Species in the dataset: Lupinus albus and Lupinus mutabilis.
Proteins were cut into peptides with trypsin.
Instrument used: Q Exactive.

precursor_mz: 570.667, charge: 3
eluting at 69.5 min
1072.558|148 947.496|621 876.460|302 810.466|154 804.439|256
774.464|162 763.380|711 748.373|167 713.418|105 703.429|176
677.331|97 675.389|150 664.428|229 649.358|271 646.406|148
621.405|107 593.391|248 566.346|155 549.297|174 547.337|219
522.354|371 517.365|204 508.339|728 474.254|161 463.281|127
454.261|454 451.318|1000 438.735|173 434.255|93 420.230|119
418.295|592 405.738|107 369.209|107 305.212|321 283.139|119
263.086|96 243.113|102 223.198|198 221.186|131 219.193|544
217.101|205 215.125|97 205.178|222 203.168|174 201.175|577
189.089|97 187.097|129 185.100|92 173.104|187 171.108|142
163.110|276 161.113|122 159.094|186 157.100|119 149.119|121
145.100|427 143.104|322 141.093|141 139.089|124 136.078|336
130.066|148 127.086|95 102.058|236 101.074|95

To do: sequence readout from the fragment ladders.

The precursor sits at m/z 570.667 with charge 3+, so the neutral mass is 1708.979 Da.

y ladder, starting at 19.018 for water plus a proton, read from the C-terminus:
y1 451.318: +432.300 = K(+304.21)
y2 522.354: +71.036 = A
y3 593.391: +71.037 = A
y4 664.428: +71.037 = A
MH+ - last y ion: 1045.56 = a stretch that the mass alone does not identify

b series read N-terminus first; origin at a proton (1.007):
b1 434.255: +433.248 = E with the terminal +304.21
b 763.380: +329.125 = a stretch that the mass alone does not identify
b 876.460: +113.080 = L/I
b 947.496: +71.036 = A

Between the cleavages of b 947.496 and y 664.428, by the precursor mass: 99.07 = V

Together the steps give (itraq8)-E(329.125 Da)LAVAAAK(itraq8), with each open stretch written as its mass. Each L may be isoleucine.

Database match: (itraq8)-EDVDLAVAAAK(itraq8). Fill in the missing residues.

329.125 Da is DVD, whose residues add up to 329.122.
Its calculated mass is 1708.982 Da, and the precursor gives 1708.979.

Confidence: high, 99%
What each peak is:
| m/z | ion |
|---|---|
| 305.212 | tag ion |
| 434.255 | b1+ |
| 451.318 | y1+ |
| 522.354 | y2+ |
| 593.391 | y3+ |
| 664.428 | y4+ |
| 763.380 | b4+ |
| 876.460 | b5+ |
| 947.496 | b6+ |